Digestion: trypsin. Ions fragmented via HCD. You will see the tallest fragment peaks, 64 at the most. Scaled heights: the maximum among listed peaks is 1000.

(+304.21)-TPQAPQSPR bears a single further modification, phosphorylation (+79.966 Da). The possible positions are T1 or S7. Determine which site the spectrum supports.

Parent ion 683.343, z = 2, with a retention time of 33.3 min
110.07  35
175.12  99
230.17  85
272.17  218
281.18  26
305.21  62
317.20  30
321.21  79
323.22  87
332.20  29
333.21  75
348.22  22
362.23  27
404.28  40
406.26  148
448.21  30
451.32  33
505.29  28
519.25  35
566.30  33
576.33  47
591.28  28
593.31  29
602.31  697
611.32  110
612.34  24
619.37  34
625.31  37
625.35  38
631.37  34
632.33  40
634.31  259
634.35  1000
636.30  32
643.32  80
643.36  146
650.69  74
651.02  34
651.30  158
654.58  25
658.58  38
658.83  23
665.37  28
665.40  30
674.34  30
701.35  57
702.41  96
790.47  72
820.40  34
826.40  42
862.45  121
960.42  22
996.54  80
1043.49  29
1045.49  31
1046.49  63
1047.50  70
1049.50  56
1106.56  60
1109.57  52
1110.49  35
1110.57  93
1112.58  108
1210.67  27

Localized to S7: (+304.21)-TPQAPQS(+79.97)PR. The site that agrees with b1 at 406.26, b3 at 631.37 and b4 at 702.41 is S7 and not T1.

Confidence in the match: 99%
Fragment matches: {"175.12": "y1", "272.17": "y2", "960.42": "y8", "406.26": "b1", "631.37": "b3", "702.41": "b4", "566.30": "y5-H3PO4", "862.45": "y8-H3PO4", "996.54": "b7-H3PO4", "634.35": "precursor-H3PO4^2+", "674.34": "precursor-H2O^2+", "305.21": "intact tag"}